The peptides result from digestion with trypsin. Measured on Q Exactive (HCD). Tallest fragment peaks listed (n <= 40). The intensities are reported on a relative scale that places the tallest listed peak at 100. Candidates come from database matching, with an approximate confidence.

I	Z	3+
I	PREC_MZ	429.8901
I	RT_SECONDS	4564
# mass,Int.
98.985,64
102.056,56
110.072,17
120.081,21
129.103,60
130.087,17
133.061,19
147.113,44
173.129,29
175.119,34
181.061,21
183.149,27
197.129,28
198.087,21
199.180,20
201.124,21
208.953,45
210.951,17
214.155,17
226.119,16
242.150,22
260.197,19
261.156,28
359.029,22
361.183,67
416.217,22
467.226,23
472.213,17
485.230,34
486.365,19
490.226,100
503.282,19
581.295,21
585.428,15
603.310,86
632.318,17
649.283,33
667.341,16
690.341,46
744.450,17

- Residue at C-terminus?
  R = arginine.

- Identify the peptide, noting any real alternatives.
  QLENISLEGER
Confidence in the match: firm

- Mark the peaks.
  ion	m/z
imm(E)	102.06
y1	175.12
a2	214.16
b2	242.15
y3	361.18
b4-H2O	467.23
y4-H2O	472.21
y4	490.23
b5-NH3	581.30
y5	603.31
b6-H2O	667.34
y6	690.34